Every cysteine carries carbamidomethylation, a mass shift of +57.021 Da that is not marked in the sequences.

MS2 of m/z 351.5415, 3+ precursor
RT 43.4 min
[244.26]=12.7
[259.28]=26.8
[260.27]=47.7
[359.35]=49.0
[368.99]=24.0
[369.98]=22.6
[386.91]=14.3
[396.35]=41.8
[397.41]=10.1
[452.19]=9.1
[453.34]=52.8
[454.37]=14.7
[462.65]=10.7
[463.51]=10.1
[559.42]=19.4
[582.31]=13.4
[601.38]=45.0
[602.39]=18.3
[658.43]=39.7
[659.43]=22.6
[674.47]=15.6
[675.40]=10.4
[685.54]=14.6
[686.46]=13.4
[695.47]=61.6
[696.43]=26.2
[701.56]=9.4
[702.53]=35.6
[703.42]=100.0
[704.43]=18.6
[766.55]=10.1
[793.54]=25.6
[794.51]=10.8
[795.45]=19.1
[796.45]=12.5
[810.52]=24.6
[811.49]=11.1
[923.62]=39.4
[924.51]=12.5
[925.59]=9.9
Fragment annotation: z2 = 259.28, z3 = 396.35, z5 = 582.31, z6 = 695.47, c2 = 260.27, c3 = 359.35, c6 = 658.43, c7 = 795.45, c8^2+ or z8^2+ = 462.65, c8 or z8 = 923.62
Sequence: LEVLVSHQK (95%)
PTMs: none
Elemental formula: C47H81N13O14
Mass error: +0.1 ppm
Share of listed intensity explained: 35%
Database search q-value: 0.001
From protein: Uncharacterized protein (B630019A10Rik, Q8C8L4)

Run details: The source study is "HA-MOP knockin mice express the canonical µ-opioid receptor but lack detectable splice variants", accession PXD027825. Material from Mus musculus was analysed. The sample: material: brain HA immunoprecipitate, HA-MOP gel band; genotype: HA-MOP knock-in (HA-tagged Oprm1); treatment: morphine; dose: 30 mg/kg i.p; time: 30 min; extract: anti-HA immunoprecipitation, in-gel tryptic digest. Digestion: trypsin. MS/MS on LTQ Orbitrap Velos, fragmentation by ETD. Expect fragment mass errors of up to 0.5 m/z.